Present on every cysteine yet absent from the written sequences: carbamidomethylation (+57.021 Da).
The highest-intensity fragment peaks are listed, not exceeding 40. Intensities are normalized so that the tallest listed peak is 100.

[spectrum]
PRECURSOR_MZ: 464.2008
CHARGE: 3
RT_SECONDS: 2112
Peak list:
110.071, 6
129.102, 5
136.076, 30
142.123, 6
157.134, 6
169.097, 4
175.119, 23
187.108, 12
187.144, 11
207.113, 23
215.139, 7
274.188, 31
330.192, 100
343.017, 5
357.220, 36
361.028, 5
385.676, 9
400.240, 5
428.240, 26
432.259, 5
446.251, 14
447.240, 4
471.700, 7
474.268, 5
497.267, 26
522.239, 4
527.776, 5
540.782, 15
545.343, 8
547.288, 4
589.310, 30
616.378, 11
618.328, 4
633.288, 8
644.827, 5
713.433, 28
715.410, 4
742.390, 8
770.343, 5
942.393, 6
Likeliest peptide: AYDVGN(+0.98)HEDDVR (medium)
Peak annotations: 110.071 imm. H | 136.076 imm. Y | 175.119 y1 | 207.113 a2 | 274.188 y2 | 385.676 y6^2 | 471.700 y8^2 | 633.288 y5 | 770.343 y6 | 942.393 y8

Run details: Biological source: Mycobacterium tuberculosis H37Rv. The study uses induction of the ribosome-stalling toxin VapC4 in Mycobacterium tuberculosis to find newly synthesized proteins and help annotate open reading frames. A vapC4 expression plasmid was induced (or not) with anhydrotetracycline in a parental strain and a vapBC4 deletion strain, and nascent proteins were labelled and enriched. Digestion of the proteins employed trypsin. Mass spectrometer: Orbitrap Eclipse.